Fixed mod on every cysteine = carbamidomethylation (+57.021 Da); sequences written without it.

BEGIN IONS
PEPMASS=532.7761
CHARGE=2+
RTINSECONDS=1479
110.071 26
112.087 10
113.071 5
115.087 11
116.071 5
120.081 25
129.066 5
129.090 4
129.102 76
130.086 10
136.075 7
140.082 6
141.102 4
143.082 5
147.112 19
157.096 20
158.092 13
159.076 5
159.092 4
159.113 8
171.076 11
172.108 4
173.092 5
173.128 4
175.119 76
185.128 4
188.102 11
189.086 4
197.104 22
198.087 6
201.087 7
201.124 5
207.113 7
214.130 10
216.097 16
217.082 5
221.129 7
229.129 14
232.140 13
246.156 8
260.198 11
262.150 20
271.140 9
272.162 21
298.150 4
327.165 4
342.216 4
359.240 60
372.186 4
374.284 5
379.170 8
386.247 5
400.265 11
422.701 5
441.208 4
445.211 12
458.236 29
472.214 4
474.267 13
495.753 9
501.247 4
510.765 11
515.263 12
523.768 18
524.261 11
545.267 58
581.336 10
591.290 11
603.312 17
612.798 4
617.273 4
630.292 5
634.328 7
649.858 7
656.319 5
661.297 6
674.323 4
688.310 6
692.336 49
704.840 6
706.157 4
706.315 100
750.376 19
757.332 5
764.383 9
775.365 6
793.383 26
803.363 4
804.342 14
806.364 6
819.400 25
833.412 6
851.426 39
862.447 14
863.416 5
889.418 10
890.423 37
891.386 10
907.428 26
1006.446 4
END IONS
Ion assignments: imm R-NH3 at 112.087, imm F at 120.081, y1-NH3 at 158.092, y1 at 175.119, internal-IA at 185.128, b2-NH3 at 197.104, b2 at 214.130, y2-NH3 at 229.129, y2 at 246.156, b3-NH3 at 298.150, y3-NH3 at 342.216, y3 at 359.240, y4 at 474.267, y8-NH3++ at 495.753, precursor-H2O++ at 523.768, precursor-NH3++ at 524.261, b5 at 591.290, y5 at 603.312, b6-H2O at 688.310, b6 at 706.315, y6 at 750.376, b7 at 819.400, y7-H2O at 833.412, y7 at 851.426
Top hit: GRTFEDIAR, 99%
Modified residues: none; Explained intensity: 38%; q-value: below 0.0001; Order taken from the database: G1-R2

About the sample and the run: Organisms in this study: Homo sapiens and Mus musculus. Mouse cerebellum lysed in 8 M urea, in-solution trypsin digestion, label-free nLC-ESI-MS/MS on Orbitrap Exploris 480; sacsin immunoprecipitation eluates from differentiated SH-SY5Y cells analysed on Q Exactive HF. Protein cleavage by trypsin. Fragment ions were generated by HCD.